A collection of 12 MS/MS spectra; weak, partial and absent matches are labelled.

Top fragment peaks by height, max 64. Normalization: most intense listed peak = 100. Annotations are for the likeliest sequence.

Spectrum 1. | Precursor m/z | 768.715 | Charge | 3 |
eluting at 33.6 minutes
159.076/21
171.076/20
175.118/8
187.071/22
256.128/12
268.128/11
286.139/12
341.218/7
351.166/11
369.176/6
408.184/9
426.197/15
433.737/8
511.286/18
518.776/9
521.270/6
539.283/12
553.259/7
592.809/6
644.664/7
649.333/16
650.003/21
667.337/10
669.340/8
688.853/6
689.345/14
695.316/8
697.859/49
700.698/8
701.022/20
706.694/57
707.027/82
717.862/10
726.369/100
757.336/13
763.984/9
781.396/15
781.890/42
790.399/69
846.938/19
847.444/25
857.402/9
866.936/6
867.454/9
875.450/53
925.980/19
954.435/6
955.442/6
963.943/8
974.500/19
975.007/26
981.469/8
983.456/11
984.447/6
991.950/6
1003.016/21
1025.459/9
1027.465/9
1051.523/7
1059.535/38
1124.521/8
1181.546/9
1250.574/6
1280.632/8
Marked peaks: 159.076: a(2), 171.076: P(ox)G internal, 175.118: y(1), 187.071: b(2), 268.128: GPP(ox) internal, 539.283: P(ox)GP(ox)VGV internal, 592.809: y(12)^2, 649.333: y(13)^2, 688.853: y(14)-18^2, 689.345: y(14)-17^2, 697.859: y(14)^2, 706.694: y(22)^3, 707.027: y(22)^3 iso1, 717.862: y(15)-17^2, 726.369: y(15)^2, 781.396: y(16)-18^2, 781.890: y(16)-17^2, 790.399: y(16)^2, 974.500: y(20)^2, 975.007: y(20)^2 iso1, 1003.016: y(21)^2, 1059.535: y(22)^2, 1280.632: y(13)-17
Possible sequences:
* GEP(ox)GP(ox)VGVQGPP(ox)GPAGEEGKRGAR [40%]
* anything else [60%]

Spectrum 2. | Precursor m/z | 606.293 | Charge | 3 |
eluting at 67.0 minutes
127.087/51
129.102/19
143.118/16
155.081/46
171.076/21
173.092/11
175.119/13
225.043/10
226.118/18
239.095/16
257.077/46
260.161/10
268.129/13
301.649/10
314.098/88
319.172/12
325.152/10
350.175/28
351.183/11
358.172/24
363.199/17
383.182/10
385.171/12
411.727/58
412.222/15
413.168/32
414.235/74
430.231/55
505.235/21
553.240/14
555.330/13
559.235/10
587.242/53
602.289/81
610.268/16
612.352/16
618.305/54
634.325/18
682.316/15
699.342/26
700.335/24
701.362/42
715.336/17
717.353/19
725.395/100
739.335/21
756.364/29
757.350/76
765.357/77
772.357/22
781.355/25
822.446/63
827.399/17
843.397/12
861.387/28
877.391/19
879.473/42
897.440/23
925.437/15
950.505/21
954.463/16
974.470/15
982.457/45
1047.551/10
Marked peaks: 127.087: a(2), 155.081: b(2), 175.119: y(1), 226.118: AGP internal, 268.129: b(3), 301.649: y(6)^2, 319.172: y(3), 325.152: b(4), 350.175: y(7)^2, 412.222: P(ox)GLAG internal, 505.235: y(5), 553.240: b(6), 602.289: y(6), 610.268: b(7), 682.316: y(7)-17, 699.342: y(7), 739.335: y(8)-17, 756.364: y(8), 827.399: y(9), 877.391: b(10)
Possible sequences:
* GPP(ox)GPMGPP(ox)GLAGPPGESGR [60%]
* GP(ox)PGPMGPP(ox)GLAGPPGESGR [5%]
* anything else [35%]
The doubt is over which residue is modified.

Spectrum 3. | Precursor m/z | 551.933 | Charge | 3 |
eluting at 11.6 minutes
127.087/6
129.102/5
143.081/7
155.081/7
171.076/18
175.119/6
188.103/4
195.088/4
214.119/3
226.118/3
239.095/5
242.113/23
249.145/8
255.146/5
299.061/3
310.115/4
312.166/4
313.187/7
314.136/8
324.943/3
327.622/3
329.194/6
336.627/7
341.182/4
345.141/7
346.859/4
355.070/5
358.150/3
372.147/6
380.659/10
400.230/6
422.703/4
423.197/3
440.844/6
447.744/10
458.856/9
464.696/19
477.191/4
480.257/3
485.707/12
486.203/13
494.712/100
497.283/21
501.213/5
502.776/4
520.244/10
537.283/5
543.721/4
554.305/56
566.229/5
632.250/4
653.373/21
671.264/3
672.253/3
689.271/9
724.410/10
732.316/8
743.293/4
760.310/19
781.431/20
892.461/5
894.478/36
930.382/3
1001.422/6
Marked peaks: 127.087: PG-28 internal, 155.081: PG internal, 175.119: y(1), 195.088: b(2), 226.118: GAP internal, 242.113: PGS internal, 249.145: y(5)^2, 255.146: y(2)-17, 310.115: HGD internal, 312.166: y(3)-17, 314.136: b(3)-18, 329.194: y(3), 336.627: b(7)-17^2, 341.182: PGSV internal, 345.141: b(7)^2, 372.147: b(8)-17^2, 380.659: b(8)^2, 400.230: y(4), 447.744: y(10)^2, 480.257: y(5)-17, 497.283: y(5), 501.213: b(11)^2, 537.283: y(6)-17, 554.305: y(6), 632.250: b(6), 653.373: y(7), 671.264: b(7)-18, 672.253: b(7)-17, 689.271: b(7), 732.316: a(8), 760.310: b(8), 894.478: y(10), 1001.422: b(11)
Possible sequences:
* GHHGDQGAPGSVGPAGPR [99%]

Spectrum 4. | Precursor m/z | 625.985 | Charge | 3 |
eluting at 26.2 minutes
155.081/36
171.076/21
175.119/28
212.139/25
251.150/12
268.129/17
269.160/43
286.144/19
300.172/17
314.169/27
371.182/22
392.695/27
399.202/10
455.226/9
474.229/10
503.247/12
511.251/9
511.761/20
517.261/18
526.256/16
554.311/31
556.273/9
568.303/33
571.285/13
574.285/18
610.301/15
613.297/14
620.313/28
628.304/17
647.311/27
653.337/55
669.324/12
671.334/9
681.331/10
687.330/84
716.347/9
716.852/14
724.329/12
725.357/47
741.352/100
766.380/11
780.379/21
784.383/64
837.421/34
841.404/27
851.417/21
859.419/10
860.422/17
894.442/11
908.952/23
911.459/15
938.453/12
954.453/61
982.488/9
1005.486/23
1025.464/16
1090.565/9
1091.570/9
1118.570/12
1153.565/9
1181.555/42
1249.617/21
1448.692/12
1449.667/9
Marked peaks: none made
Possible sequences: unassigned

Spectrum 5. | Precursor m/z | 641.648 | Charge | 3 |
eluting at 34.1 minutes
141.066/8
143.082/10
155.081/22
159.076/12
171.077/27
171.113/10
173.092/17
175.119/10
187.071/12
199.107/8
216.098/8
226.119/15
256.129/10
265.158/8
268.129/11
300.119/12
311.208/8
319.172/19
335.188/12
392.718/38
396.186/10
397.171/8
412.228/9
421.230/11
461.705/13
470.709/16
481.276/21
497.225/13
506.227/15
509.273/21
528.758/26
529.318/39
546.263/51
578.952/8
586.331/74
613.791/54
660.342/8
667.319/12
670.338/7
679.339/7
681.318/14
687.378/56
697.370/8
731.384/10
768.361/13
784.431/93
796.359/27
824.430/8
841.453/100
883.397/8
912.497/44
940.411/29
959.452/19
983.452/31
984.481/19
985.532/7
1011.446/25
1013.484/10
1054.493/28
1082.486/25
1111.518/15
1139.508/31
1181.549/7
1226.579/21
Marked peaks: 143.082: AA internal, 155.081: GP internal, 159.076: a(2), 171.077: P(ox)G internal, 171.113: IG internal, 175.119: y(1), 187.071: b(2), 199.107: PT internal, 216.098: SGA internal, 226.119: AGP internal, 256.129: GPT internal, 265.158: y(5)^2, 268.129: GPP(ox) internal, 300.119: P(ox)GE internal, 319.172: y(3), 335.188: y(7)-18^2, 392.718: y(8)^2, 397.171: PP(ox)GE internal, 412.228: y(9)-18^2, 421.230: y(9)^2, 461.705: b(10)-18^2, 470.709: b(10)^2, 497.225: b(11)-18^2, 506.227: b(11)^2, 586.331: y(6), 667.319: b(7), 687.378: y(7), 768.361: a(8), 784.431: y(8), 796.359: b(8), 824.430: y(9)-17, 841.453: y(9), 883.397: b(9), 912.497: y(10), 940.411: b(10), 983.452: a(11), 1011.446: b(11), 1054.493: a(12), 1082.486: b(12), 1111.518: a(13), 1139.508: b(13)
Possible sequences:
* GERGPP(ox)GESGAAGPTGPIGSR [70%]
* anything else [30%]

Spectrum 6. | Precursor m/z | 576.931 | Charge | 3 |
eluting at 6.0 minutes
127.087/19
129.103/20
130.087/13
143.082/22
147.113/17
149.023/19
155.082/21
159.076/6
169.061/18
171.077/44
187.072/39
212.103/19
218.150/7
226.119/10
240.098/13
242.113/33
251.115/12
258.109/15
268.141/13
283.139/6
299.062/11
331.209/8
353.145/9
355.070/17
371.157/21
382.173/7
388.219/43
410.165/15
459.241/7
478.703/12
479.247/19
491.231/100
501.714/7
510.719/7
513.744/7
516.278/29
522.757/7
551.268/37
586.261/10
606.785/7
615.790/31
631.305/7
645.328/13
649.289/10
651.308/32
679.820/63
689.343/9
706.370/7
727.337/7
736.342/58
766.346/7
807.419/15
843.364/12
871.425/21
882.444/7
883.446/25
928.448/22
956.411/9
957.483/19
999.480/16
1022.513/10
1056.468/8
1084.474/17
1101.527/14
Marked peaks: 127.087: PG-28 internal, 129.103: y(1)-18, 130.087: y(1)-17, 143.082: P(ox)G-28 internal, 147.113: y(1), 155.082: PG internal, 159.076: a(2), 169.061: b(2)-18, 171.077: P(ox)G internal, 187.072: b(2), 218.150: y(2), 240.098: b(3)-18, 242.113: GAP(ox) internal, 258.109: b(3), 353.145: b(4)-18, 371.157: b(4), 388.219: y(4), 410.165: b(5)-18, 491.231: y(16)^3, 522.757: y(11)^2, 551.268: y(12)^2, 606.785: y(13)-18^2, 615.790: y(13)^2, 651.308: y(14)^2, 679.820: y(15)^2, 727.337: y(16)-18^2, 736.342: y(16)^2, 957.483: y(10), 1101.527: y(12)
Possible sequences:
* EGAP(ox)GAEGSPGRDGSP(ox)GAK [45%]
* EGAP(ox)GAEGSP(ox)GRDGSPGAK [30%]
* anything else [25%]
The doubt is over which residue is modified.

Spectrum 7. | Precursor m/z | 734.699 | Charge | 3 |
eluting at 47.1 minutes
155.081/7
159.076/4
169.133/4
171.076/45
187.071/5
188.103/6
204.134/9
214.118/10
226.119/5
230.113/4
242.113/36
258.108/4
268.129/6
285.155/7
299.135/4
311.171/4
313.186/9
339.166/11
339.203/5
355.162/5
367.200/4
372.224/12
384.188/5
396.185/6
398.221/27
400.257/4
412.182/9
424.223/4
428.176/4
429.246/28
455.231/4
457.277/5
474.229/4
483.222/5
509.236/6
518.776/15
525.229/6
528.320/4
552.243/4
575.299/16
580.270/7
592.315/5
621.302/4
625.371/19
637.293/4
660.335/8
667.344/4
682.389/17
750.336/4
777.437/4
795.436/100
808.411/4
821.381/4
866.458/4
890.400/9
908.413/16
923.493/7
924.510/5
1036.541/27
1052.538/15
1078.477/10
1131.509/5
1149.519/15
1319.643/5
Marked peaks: 159.076: a(2), 187.071: b(2), 509.236: b(6)
Possible sequences:
* GEPGPAGPQGAPGPAGEEGKRGAR selected as M+2 [50%]
* anything else [50%]

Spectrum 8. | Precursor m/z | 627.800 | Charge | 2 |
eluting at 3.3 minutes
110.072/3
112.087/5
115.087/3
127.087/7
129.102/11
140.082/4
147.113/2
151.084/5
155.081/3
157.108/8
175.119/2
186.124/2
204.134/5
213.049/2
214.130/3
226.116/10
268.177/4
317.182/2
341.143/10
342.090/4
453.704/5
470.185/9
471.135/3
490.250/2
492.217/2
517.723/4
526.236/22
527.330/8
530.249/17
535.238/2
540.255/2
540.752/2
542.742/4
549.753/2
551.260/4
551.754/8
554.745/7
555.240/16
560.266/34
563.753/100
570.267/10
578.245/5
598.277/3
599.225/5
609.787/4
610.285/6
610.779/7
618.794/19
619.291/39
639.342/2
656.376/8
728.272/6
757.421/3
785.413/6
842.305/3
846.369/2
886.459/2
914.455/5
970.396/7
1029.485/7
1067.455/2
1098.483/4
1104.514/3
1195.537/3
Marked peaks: 112.087: imm. R-17, 129.102: y(1)-18, 147.113: y(1), 186.124: y(2)-18, 204.134: y(2), 268.177: b(2)-17, 341.143: y(3), 470.185: y(4), 517.723: b(8)-17^2, 526.236: b(8)^2, 527.330: b(4), 549.753: y(9)^2, 554.745: b(9)^2, 599.225: y(5), 618.794: precursor-18^2, 619.291: precursor-17^2, 639.342: b(5)-17, 656.376: b(5), 728.272: y(6), 757.421: a(6), 785.413: b(6), 886.459: a(7), 914.455: b(7), 970.396: y(8), 1098.483: y(9)
Possible sequences:
* RKLEEEEDGK plus a sodium ion in place of a proton (+21.982 Da), site not determined [90%]

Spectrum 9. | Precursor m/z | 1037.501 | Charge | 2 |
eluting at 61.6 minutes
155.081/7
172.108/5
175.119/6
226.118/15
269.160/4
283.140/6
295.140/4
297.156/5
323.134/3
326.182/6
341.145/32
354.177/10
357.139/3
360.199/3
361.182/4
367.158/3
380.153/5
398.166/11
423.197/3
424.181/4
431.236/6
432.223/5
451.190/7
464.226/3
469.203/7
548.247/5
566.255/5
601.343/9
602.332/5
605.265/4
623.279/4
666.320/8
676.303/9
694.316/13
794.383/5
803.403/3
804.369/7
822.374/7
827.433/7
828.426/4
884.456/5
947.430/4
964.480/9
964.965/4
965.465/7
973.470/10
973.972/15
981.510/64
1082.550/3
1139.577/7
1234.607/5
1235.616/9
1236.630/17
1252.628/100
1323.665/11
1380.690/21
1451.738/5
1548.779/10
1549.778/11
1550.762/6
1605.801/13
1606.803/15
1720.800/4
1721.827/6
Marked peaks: 175.119: y(1), 226.118: PGA internal, 283.140: GPAG internal, 297.156: PAGA internal, 341.145: PGAD internal, 360.199: y(3), 398.166: PGADG internal, 431.236: y(4), 601.343: y(6), 827.433: y(8), 884.456: y(9), 964.480: y(10)-17, 965.465: y(22)^2, 981.510: y(10), 1082.550: y(11), 1139.577: y(12), 1236.630: y(13)
Possible sequences:
* GSPGADGPAGAPGTPGPQ(deam)GIAGQR [60%]
* GSPGADGPAGAPGTPGPQGIAGQ(deam)R [25%]
* anything else [15%]
The doubt is over which residue is modified.

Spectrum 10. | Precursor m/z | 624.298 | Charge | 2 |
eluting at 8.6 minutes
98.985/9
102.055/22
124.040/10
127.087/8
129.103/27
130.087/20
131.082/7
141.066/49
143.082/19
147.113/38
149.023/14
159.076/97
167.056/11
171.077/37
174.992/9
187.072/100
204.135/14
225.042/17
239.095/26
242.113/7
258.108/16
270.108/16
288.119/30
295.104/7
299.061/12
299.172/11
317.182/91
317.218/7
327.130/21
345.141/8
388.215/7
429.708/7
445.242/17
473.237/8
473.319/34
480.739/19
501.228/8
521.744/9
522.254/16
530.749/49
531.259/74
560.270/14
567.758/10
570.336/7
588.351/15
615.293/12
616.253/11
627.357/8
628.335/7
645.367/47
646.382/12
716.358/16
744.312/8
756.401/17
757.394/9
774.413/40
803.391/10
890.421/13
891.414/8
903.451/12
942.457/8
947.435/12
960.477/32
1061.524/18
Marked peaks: 102.055: imm. E, 129.103: y(1)-18, 130.087: y(1)-17, 147.113: y(1), 159.076: a(2), 187.072: b(2), 270.108: b(3)-18, 288.119: b(3), 317.218: y(3), 327.130: b(4)-18, 345.141: b(4), 473.319: y(4), 480.739: y(9)^2, 522.254: y(10)-18^2, 531.259: y(10)^2, 570.336: y(5)-18, 588.351: y(5), 615.293: precursor-18^2, 627.357: y(6)-18, 628.335: y(6)-17, 645.367: y(6), 756.401: y(7)-18, 774.413: y(7), 903.451: y(8), 942.457: y(9)-18, 960.477: y(9), 1061.524: y(10)
Possible sequences:
* GETGEQ(deam)GDRGIK [99%]

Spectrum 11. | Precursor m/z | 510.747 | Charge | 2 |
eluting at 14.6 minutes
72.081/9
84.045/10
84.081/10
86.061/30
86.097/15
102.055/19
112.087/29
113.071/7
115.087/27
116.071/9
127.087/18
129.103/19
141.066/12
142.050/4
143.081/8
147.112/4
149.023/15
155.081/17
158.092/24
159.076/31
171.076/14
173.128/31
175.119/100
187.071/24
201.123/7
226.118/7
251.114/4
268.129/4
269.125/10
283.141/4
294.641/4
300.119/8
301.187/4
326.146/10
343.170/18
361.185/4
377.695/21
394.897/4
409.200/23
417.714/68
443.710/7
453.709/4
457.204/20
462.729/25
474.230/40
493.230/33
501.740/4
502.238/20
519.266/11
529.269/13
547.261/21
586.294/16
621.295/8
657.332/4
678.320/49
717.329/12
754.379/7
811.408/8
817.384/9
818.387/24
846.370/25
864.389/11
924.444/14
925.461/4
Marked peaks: 84.045: imm. E-18, 102.055: imm. E, 112.087: imm. R-17, 143.081: P(ox)G-28 internal, 158.092: y(1)-17, 159.076: a(2), 171.076: P(ox)G internal, 175.119: y(1), 187.071: b(2), 300.119: P(ox)GE internal, 326.146: b(3)-17, 343.170: b(3), 361.185: y(3), 409.200: y(7)-17^2, 417.714: y(7)^2, 457.204: y(4)-17, 474.230: y(4), 501.740: precursor-18^2, 502.238: precursor-17^2, 519.266: a(5), 547.261: b(5), 621.295: y(5), 678.320: y(6), 717.329: b(7), 817.384: y(7)-17, 846.370: b(8)
Possible sequences:
* GERGFP(ox)GER [90%]

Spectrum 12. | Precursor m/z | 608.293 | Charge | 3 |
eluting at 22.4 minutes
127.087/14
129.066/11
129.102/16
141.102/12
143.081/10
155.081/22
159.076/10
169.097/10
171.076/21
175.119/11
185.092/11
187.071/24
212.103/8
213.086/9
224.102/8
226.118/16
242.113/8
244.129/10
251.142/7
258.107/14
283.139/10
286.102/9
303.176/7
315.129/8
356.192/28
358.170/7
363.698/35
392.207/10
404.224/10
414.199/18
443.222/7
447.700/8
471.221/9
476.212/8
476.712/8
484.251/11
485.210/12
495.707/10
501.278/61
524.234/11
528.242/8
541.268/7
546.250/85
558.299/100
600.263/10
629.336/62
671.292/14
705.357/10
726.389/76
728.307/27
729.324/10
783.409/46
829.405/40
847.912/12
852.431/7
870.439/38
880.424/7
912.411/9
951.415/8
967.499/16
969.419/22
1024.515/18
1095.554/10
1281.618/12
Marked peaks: 127.087: PG-28 internal, 129.066: b(2), 141.102: AP-28 internal, 155.081: PG internal, 159.076: TG internal, 169.097: AP internal, 175.119: y(1), 185.092: PS internal, 187.071: GE internal, 224.102: SGP-18 internal, 226.118: b(3), 242.113: SGP internal, 244.129: DK internal, 251.142: y(5)^2, 283.139: b(4), 303.176: y(3), 358.170: GDKG internal, 363.698: y(8)^2, 392.207: y(9)^2, 404.224: y(4), 484.251: y(11)^2, 501.278: y(5), 541.268: y(6)-17, 558.299: y(6), 629.336: y(7), 726.389: y(8), 783.409: y(9), 847.912: y(19)^2, 852.431: y(10)-18, 870.439: y(10), 967.499: y(11), 1024.515: y(12)
Possible sequences:
* GAPGDKGESGPSGPAGPTGAR [99%]

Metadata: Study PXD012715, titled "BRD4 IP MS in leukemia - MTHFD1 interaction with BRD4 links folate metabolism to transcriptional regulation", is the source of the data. Sample from Homo sapiens. Sample details: material: nuclear extract of leukemia cells; treatment: IgG control pull-down; extract: BRD4 immunopurification, on-bead digest. Digestion: trypsin. Spectra were recorded on Q Exactive using HCD fragmentation.